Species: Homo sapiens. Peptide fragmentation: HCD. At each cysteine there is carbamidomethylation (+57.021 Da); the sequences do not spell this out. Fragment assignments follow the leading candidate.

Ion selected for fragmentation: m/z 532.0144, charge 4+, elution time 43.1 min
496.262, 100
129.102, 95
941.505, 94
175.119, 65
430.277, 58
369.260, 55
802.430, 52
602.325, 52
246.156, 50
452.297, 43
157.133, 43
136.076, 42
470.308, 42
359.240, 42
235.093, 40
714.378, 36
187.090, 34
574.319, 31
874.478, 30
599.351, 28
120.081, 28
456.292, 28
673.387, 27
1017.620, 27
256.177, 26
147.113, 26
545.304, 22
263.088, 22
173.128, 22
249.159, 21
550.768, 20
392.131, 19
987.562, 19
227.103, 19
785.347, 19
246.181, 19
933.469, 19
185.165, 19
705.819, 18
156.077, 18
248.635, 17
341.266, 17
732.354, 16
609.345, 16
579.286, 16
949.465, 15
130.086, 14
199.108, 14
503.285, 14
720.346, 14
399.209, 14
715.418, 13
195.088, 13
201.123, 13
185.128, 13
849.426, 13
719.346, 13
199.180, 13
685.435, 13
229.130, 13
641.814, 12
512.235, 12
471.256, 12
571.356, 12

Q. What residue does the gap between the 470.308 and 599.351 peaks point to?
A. Measured gap 129.043 versus residue mass 129.043: a match to glutamate (E).

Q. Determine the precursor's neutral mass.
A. 2124.028 Da, where the mass equals 4 times (m/z − 1.00728).

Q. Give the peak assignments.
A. 175.119 y1 +R; 246.156 y2 +A; 359.240 y3 +I; 430.277 y4 +A; 545.304 y5 +D; 602.325 y6 +G; 941.505 y9 +PEI; 471.256 y9++; 641.814 y12++ +M(+15.99)GH; 256.177 b2 +RV; 369.260 b3 +L; 470.308 b4 +T; 599.351 b5 +E; 714.378 b6 +D; 705.819 b12++; 229.130 y2-NH3; 120.081 b2-NH3++; 452.297 b4-H2O; 341.266 a3; 571.356 a5; 195.088 internal-GH; 199.108 internal-PE-CO; 227.103 internal-PE; 512.235 internal-PEIGD

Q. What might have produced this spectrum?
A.
1. RVLTEDEM(+15.99)GHPEIGDAIAR | 99%
Another precursor seems to contribute: AIQEHPVVLLPSHR (3+), giving 185.128 b2; 399.209 y3; 496.262 y4; 579.286 b5; 609.345 y5; 874.478 b8; 987.562 b9; 1017.620 y9